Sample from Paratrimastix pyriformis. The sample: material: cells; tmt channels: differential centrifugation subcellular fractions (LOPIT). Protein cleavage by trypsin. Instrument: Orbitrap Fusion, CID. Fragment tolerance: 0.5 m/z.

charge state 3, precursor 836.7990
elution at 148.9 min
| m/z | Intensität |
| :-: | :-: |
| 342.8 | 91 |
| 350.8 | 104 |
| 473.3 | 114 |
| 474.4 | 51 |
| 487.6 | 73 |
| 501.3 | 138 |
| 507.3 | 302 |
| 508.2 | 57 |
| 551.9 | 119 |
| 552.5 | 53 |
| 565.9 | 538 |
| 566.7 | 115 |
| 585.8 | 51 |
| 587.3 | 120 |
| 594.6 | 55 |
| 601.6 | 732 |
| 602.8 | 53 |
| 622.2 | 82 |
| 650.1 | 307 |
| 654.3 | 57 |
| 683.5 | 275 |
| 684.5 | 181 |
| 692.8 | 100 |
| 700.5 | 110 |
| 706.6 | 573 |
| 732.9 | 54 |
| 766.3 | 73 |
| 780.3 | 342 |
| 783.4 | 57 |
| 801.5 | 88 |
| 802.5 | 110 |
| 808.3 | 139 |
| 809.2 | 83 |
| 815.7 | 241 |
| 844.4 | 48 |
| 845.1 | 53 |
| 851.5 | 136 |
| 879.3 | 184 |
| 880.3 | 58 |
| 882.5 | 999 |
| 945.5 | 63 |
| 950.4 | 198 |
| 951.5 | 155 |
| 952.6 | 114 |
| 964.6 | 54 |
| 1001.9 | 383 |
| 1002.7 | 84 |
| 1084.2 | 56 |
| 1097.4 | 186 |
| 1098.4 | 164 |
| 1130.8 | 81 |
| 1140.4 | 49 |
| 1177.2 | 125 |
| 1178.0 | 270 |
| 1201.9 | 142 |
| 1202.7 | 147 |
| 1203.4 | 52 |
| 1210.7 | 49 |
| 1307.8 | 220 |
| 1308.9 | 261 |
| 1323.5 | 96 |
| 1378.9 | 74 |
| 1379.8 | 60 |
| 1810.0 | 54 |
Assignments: 507.3 -> y_4, 622.2 -> y_5 +D, 808.3 -> y_6 +W, 879.3 -> y_7 +A, 950.4 -> y_8 +A, 1097.4 -> y_9 +F, 1210.7 -> y_10 +I, 1307.8 -> y_11 +P, 654.3 -> y_11(2+), 1378.9 -> y_12 +A, 700.5 -> b_2 +[TMT6plex]-LK[TMT6plex], 350.8 -> b_2(2+), 501.3 -> b_5(2+) +PGF, 1130.8 -> b_6 +E, 565.9 -> b_6(2+), 1201.9 -> b_7 +A, 601.6 -> b_7(2+), 650.1 -> b_8(2+) +P, 706.6 -> b_9(2+) +I, 780.3 -> b_10(2+) +F, 815.7 -> b_11(2+) +A, 683.5 -> b_2-NH3, 1001.9 -> b_14(2+) or b_5, 508.2 -> y_4+i, 809.2 -> y_6+i, 880.3 -> y_7+i, 1098.4 -> y_9+i, 1379.8 -> y_12+i
Sequence: [TMT6plex]-LK[TMT6plex]PGFEAPIFAAWDFANR
Chance of being right: 99%
Calculated monoisotopic mass: 2507.3731 Da; Share of listed intensity explained: 57%; Bond coverage: 11 of 17; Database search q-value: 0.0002; Species: Paratrimastix pyriformis; Precursor neutral mass: 2507.375 Da; Residues whose order the peaks leave open: L1-K2, P3-F5, F15-R18